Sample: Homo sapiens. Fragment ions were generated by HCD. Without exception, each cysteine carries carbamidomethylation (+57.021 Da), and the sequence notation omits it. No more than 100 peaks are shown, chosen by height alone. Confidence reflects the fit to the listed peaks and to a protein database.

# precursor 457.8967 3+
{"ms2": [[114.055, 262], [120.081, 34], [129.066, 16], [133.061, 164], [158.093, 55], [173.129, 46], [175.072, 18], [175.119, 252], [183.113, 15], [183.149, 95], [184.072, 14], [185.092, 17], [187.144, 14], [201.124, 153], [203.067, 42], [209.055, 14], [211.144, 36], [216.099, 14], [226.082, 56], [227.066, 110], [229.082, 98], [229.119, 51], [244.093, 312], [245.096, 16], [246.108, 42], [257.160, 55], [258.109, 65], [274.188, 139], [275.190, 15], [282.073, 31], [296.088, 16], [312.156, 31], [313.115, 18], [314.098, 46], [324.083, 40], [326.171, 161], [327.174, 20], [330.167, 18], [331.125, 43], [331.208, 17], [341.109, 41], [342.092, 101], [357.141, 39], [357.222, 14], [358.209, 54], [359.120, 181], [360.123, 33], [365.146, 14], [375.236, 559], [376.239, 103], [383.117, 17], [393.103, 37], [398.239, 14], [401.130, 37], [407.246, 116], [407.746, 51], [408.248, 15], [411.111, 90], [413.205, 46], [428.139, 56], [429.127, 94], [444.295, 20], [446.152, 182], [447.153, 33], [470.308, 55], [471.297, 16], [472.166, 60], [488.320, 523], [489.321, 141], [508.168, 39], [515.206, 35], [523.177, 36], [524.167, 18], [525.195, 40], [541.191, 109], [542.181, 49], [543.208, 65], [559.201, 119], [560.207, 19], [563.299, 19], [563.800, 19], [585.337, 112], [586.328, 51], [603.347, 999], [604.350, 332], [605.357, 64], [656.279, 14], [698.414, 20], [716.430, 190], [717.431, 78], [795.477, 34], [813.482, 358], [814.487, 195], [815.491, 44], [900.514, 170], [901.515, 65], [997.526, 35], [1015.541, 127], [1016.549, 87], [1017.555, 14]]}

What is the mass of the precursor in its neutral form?
Take the m/z, subtract 1.00728, multiply what remains by 3, and you get 1370.668 Da.

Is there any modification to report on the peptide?
Yes. To be listed: acetylation on the N-terminus.

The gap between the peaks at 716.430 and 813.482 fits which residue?
They sit 97.052 apart, and that matches proline (P) (residue mass 97.053).

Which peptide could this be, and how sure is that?
  [Acetyl]-ADQDSPLDLTVR (0.99)

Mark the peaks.
  114.055 b1
  158.093 y1-NH3
  173.129 internal TV-CO
  175.072 internal DS-CO
  175.119 y1
  183.113 internal TV-H2O
  183.149 internal PL-CO
  185.092 internal SP
  201.124 internal TV
  203.067 internal DS
  211.144 internal PL
  216.099 internal DQ-CO
  229.082 b2
  229.119 internal LD
  244.093 internal DQ
  245.096 internal DQ 13C
  257.160 y2-NH3
  274.188 y2
  275.190 y2 13C
  312.156 internal DLT-H2O
  313.115 internal QDS-H2O
  326.171 internal PLD
  327.174 internal PLD 13C
  330.167 internal DLT
  331.125 internal QDS
  357.141 b3
  357.222 y3-H2O
  358.209 y3-NH3
  359.120 internal DQD
  360.123 internal DQD 13C
  375.236 y3
  376.239 y3 13C
  398.239 y7-H2O++
  407.246 y7++
  407.746 y7++ 13C
  408.248 y7++ 13C2
  413.205 internal DSPL
  446.152 internal DQDS
  447.153 internal DQDS 13C
  470.308 y4-H2O
  471.297 y4-NH3
  472.166 b4
  488.320 y4
  489.321 y4 13C
  541.191 b5-H2O
  559.201 b5
  560.207 b5 13C
  563.299 y10-H2O++
  563.800 y10-H2O++ 13C
  585.337 y5-H2O
  603.347 y5
  604.350 y5 13C
  605.357 y5 13C2
  698.414 y6-H2O
  716.430 y6
  717.431 y6 13C
  795.477 y7-H2O
  813.482 y7
  814.487 y7 13C
  815.491 y7 13C2
  900.514 y8
  901.515 y8 13C
  997.526 y9-H2O
  1015.541 y9
  1016.549 y9 13C
  1017.555 y9 13C2